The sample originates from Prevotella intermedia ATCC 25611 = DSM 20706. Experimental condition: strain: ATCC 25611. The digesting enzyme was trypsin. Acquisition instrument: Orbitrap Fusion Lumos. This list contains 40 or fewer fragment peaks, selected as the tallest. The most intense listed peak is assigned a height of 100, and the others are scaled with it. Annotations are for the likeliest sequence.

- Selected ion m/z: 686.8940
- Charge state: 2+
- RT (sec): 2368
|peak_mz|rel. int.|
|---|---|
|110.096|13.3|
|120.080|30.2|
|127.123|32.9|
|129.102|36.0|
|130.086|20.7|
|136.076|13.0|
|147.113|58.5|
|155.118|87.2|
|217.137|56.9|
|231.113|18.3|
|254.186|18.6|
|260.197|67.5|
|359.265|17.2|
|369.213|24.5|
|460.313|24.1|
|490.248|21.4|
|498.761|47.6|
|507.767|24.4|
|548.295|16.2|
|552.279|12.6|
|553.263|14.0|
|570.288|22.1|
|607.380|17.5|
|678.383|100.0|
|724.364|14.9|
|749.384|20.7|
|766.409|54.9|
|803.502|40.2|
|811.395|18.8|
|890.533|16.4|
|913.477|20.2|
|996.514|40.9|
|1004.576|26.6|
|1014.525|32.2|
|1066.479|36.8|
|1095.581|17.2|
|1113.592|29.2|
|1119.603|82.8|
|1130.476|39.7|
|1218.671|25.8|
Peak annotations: 147.113 y1, 260.197 y2, 359.265 y3, 460.313 y4, 607.380 y5, 803.502 y7, 890.533 y8, 1004.576 y9, 1119.603 y10, 1218.671 y11, 155.118 b1, 254.186 b2, 369.213 b3, 570.288 b5, 766.409 b7, 913.477 b8, 1014.525 b9, 507.767 b9++, 1113.592 b10, 129.102 y1-H2O, 130.086 y1-NH3, 552.279 b5-H2O, 553.263 b5-NH3, 749.384 b7-NH3, 996.514 b9-H2O, 498.761 b9-H2O++, 1095.581 b10-H2O, 548.295 b10-H2O++, 127.123 a1, 678.383 precursor-NH3++, 120.080 immonium F
Top hit: (+26.02)-KVDNSPVFTVIK
Conf.: 90%
PTMs: an acetaldehyde adduct on the N-terminus; Calculated mass: 1371.7762 Da; Mass error: -2.0 ppm; Cleavages seen: 10 of 11; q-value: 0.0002; Observed mass: 1371.773 Da; Order not shown by the fragments: P6-V7